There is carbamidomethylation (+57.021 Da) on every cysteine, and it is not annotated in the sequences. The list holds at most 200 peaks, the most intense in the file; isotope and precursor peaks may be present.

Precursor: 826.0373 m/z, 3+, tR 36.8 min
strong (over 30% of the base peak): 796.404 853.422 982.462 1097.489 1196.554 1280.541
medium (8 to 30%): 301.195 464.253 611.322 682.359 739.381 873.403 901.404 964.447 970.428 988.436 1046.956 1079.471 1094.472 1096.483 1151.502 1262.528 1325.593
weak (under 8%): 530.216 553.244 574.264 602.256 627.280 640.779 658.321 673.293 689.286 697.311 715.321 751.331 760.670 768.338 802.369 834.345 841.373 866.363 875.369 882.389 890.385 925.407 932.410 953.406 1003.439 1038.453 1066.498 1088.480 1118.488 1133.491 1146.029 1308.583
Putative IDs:
  DALDDKGWSYEVDEGGGAFYGPK (secure, 99%)
Modified residues: none
Calculated mass: 2475.0866 Da
Precursor error: +1.4 ppm
Matched intensity: 79%
Bond coverage: 15 of 22
Neutral mass: 2475.090 Da
Peak assignments: y11+ (1097.489) | y9+ (853.422) | y10+ (982.462) | b11+ (1280.541) | y12+ (1196.554) | y8+ (796.404) | b9+ (988.436) | b10+ (1151.502) | y10-H2O+ (964.447) | b8+ (901.404) | y7+ (739.381) | y4+ (464.253) | y11-H2O+ (1079.471) | y5+ (611.322) | y13+ (1325.593) | b9-H2O+ (970.428) | b11-H2O+ (1262.528) | y6+ (682.359) | y13-NH3+ (1308.583) | b20++ (1088.480) | b7+ (715.321) | b10-H2O+ (1133.491) | b5+ (530.216) | b7-H2O+ (697.311) | b11++ (640.779)

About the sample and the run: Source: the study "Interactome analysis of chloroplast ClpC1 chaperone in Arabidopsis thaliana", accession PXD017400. The sample was obtained from Arabidopsis thaliana. The sample: material: rosette leaf, StrepTactin affinity eluate. Digested with trypsin. Spectra from Q Exactive.